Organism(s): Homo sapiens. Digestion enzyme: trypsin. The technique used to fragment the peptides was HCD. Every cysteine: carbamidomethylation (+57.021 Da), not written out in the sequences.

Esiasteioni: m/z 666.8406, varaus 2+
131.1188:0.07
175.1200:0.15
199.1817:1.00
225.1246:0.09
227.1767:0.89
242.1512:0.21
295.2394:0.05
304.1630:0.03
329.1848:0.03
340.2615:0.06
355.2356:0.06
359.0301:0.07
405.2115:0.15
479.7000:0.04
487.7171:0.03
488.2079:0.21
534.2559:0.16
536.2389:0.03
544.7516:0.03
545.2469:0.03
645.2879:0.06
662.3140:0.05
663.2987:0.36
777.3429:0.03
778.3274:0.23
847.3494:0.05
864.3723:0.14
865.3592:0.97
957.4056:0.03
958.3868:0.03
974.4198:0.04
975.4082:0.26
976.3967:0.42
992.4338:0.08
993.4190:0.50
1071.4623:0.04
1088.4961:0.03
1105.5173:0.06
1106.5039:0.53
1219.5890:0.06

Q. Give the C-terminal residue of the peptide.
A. The residue is arginine (R).

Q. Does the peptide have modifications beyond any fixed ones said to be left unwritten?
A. Yes, as follows: deamidation on Q10.

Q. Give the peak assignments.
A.
y1+: 175.1200
y2+: 304.1630
y3+: 405.2115
y4+: 534.2559
y5+: 663.2987
y6+: 778.3274
y7+: 865.3592
y8+: 993.4190
y9+: 1106.5039
y10+: 1219.5890
b2+: 227.1767
b3+: 340.2615
y5-H2O+: 645.2879
y7-H2O+: 847.3494
y8-H2O+: 975.4082
y8-NH3+: 976.3967
y8-H2O++: 488.2079
y9-H2O+: 1088.4961
y9-H2O++: 544.7516
y9-NH3++: 545.2469
a2+: 199.1817
internal-IQ: 242.1512
internal-IQS: 329.1848
internal-LIQ: 355.2356

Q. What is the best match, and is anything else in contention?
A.
#1 ILIQSDEETQ(+0.98)R | very high, 99%

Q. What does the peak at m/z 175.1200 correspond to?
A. The ion observed at m/z 175.1200 is y1+. It represents the last residue (R), charge 1+.

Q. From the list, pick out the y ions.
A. y1, y2, y3, y4, y5, y6, y7, y8, y9 and y10.

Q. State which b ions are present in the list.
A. b2 and b3.